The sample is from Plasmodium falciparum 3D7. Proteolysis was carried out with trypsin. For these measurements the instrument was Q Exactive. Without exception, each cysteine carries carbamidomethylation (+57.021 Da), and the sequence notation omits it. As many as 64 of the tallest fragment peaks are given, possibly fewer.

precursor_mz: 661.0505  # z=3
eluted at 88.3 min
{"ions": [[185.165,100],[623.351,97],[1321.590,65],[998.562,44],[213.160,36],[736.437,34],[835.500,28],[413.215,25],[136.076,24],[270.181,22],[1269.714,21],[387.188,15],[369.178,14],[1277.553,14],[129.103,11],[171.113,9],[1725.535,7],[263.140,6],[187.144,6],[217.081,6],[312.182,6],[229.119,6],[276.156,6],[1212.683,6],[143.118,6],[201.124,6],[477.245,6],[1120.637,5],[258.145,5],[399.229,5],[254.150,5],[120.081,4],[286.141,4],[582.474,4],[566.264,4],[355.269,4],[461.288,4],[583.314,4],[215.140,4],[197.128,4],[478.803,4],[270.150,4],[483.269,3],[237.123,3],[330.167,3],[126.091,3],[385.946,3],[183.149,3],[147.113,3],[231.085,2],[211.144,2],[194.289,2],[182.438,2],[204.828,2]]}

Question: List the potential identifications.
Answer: VLGIDTIGTLYVLPLHEK
Confidence in the match: very high

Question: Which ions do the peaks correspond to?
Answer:
y1-H2O 129.103
Y immonium 136.076
internal LG-CO 143.118
y1 147.113
internal LG 171.113
internal LP-CO 183.149
a2 185.165
internal TI-CO 187.144
internal TI-H2O 197.128
internal ID-CO 201.124
internal LP 211.144
b2 213.160
internal TI 215.140
internal DT 217.081
internal ID 229.119
y2-H2O 258.145
internal YV 263.140
b3 270.181
y2 276.156
internal GID 286.141
y5^2 312.182
internal IDT 330.167
internal GIDT 387.188
y3 413.215
internal LPLH 461.288
internal PLHE 477.245
y5 623.351
y6 736.437
y7 835.500
y8 998.562
y10 1212.683
y11 1269.714